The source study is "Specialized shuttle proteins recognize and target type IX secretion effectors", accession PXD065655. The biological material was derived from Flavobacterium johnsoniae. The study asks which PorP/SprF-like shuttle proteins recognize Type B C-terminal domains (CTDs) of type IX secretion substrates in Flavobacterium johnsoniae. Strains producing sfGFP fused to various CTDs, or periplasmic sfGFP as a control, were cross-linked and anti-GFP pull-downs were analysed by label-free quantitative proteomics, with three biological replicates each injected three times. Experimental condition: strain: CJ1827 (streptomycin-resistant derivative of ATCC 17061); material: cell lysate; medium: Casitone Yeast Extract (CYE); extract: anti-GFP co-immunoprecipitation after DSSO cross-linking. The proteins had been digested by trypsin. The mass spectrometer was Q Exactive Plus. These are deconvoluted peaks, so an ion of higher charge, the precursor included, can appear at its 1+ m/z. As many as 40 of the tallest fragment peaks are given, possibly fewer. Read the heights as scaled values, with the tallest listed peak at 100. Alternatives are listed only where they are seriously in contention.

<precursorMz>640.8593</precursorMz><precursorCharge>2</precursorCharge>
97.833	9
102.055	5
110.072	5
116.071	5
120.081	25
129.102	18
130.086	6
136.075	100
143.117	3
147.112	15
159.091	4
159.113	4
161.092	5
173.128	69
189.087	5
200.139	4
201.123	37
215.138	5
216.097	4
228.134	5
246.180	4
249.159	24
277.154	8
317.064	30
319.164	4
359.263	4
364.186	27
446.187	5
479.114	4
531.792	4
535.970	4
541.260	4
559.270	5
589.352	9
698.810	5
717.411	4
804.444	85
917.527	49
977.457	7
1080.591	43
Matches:
1) SLYLSQTELVK 0.99
Precursor mass error: +1.3 ppm; Share of listed intensity explained: 78%; Cleavages seen: 8 of 10; Source protein: SH3, type 3 domain protein (Fjoh_4710, A5FAQ4); Residues: 273-283; Precursor neutral mass: 1279.704 Da; Order taken from the database: S1-L2, T7-E8
Fragment assignments:
97.833	9 [?]
102.055	5 [immonium E]
110.072	5 [?]
116.071	5 [?]
120.081	25 [?]
129.102	18 [y1-H2O]
130.086	6 [y1-NH3]
136.075	100 [immonium Y]
143.117	3 [?]
147.112	15 [y1]
159.091	4 [?]
159.113	4 [?]
161.092	5 [?]
173.128	69 [a2]
189.087	5 [?]
200.139	4 [?]
201.123	37 [b2]
215.138	5 [?]
216.097	4 [SQ internal]
228.134	5 [?]
246.180	4 [y2]
249.159	24 [LY-CO internal]
277.154	8 [LY internal]
317.064	30 [?]
319.164	4 [?]
359.263	4 [y3]
364.186	27 [b3]
446.187	5 [SQTE internal]
479.114	4 [?]
531.792	4 [y9-H2O^2]
535.970	4 [?]
541.260	4 [?]
559.270	5 [?]
589.352	9 [y5]
698.810	5 [?]
717.411	4 [y6]
804.444	85 [y7]
917.527	49 [y8]
977.457	7 [?]
1080.591	43 [y9]